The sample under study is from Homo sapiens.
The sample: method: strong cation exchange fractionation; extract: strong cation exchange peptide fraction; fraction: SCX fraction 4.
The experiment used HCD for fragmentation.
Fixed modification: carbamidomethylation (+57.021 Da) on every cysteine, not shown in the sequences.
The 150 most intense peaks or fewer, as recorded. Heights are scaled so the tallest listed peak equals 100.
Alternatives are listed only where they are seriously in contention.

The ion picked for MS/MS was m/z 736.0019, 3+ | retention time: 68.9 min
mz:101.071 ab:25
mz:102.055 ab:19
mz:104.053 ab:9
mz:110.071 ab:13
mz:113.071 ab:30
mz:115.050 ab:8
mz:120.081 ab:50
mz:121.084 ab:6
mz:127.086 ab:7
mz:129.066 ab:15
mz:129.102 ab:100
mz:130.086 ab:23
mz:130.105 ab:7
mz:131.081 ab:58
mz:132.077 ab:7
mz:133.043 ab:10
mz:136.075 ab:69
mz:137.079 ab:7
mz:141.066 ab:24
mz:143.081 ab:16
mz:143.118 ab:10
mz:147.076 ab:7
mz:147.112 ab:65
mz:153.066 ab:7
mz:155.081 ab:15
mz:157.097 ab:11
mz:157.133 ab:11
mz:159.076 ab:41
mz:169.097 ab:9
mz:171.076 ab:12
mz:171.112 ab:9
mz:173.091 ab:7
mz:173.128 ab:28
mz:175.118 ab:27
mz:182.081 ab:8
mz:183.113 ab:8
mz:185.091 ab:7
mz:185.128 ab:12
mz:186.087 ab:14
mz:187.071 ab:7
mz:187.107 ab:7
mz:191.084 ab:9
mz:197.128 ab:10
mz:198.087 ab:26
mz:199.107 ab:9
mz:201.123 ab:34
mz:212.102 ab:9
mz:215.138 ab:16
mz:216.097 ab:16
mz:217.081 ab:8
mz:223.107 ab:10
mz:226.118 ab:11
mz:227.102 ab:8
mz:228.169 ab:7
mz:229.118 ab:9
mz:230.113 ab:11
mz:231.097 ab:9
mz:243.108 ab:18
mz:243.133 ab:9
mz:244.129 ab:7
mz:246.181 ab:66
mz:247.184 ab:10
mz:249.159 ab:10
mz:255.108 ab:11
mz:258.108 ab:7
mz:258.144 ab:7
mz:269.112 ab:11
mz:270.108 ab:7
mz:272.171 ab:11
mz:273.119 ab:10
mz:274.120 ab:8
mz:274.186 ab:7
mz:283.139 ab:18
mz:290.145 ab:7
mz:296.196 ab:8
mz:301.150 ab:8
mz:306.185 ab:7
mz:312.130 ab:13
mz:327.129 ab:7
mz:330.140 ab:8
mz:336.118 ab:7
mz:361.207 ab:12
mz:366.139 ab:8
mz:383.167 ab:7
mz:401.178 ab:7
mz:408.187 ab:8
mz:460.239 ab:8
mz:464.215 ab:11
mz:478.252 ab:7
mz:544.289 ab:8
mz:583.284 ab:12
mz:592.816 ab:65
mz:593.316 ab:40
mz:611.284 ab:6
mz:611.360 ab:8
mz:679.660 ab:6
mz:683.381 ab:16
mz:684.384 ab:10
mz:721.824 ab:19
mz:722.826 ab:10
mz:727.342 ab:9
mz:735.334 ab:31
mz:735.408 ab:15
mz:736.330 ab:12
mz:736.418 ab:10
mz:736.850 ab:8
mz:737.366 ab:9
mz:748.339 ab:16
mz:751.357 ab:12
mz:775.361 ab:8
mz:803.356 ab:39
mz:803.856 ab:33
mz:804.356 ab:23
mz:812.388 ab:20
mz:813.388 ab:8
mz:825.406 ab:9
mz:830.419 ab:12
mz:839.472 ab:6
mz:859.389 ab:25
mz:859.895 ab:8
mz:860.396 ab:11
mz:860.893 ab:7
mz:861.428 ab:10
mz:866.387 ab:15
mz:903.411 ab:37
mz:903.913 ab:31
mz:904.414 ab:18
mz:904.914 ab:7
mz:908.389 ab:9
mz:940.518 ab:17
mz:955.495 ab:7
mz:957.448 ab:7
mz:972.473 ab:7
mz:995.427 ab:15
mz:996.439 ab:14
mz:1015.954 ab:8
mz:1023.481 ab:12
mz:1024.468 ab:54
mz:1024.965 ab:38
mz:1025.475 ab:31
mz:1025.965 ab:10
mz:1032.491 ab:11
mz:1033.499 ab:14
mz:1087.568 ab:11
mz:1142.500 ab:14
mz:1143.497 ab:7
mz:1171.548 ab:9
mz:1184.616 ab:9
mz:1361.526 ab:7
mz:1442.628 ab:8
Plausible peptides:
- GTGGQSIYGDKFEDENFDVK, 99%
Modified residues: none; Chemical formula: C96H140N24O36; Precursor error: -1.1 ppm; Matched intensity: 49%; Organism: Homo sapiens
Marked peaks: 129.102 y1-18, 136.075 immonium Y, 246.181 y2, 147.112 y1, 131.081 a2, 1024.468 y18^2+, 120.081 immonium F, 159.076 b2, 803.356 y13^2+, 1024.965 y18^2+ isotope, 903.411 y15^2+, 803.856 y13^2+ isotope, 903.913 y15^2+ isotope, 1025.475 y18^2+ 2nd isotope, 198.087 b3-18, 101.071 immonium Q, 141.066 b2-18, 804.356 y13^2+ 2nd isotope, 130.086 y1-17, 102.055 immonium E, 721.824 y12^2+, 904.414 y15^2+ 2nd isotope, 243.108 GGQ internal, 216.097 b3, 995.427 y8, 866.387 y7, 1142.500 y9, 996.439 y8 isotope, 751.357 y6, 361.207 y3, 583.284 b7-18, 255.108 b4-18, 464.215 YGDK internal, 273.119 b4, 247.184 y2 isotope, 301.150 GDK internal, 1442.628 y12, 330.140 GGQS internal, 1015.954 y18-17^2+, 1143.497 y9 isotope, 228.169 y2-18, 130.105 y1-18 isotope, 401.178 b5, 137.079 immonium Y isotope, 383.167 b5-18, 904.914 y15^2+ 3rd isotope, 336.118 YGD internal, 121.084 immonium F isotope